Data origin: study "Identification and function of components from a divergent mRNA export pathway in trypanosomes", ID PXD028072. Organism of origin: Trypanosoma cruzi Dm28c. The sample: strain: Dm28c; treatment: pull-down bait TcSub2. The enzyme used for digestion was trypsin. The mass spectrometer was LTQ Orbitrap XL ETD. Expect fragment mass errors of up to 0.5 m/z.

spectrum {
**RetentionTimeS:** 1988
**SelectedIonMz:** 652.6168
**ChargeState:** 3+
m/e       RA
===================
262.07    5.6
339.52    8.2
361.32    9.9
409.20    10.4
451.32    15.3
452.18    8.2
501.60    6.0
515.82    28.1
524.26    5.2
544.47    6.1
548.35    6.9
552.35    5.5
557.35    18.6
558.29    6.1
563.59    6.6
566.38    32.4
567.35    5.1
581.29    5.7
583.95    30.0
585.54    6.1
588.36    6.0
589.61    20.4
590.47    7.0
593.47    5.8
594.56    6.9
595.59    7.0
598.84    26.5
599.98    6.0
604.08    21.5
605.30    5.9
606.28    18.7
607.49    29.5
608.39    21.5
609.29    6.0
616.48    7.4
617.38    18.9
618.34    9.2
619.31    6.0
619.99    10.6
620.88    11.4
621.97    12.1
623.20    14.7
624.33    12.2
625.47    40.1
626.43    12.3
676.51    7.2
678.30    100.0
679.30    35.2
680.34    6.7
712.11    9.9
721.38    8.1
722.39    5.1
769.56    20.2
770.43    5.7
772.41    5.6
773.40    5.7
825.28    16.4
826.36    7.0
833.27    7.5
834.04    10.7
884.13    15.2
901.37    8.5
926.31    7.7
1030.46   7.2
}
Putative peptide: HRYPSMEETM[Oxidation]PENYR
ID confidence: 99%
Intensity explained: 37%
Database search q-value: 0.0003
From protein: pyruvate, phosphate dikinase (TCDM_00696, V5BBD4)
Position in protein: 317-331
Precursor neutral mass: 1954.829 Da
Annotated peaks: 581.29 (y4), 678.30 (y5), 825.28 (y6), 926.31 (y7), 772.41 (b6), 901.37 (b7), 451.32 (b7 2+), 1030.46 (b8), 515.82 (b8 2+), 566.38 (b9 2+), 583.95 (y9-H2O 2+), 557.35 (b9-H2O 2+), 679.30 (y5 isotope), 826.36 (y6 isotope)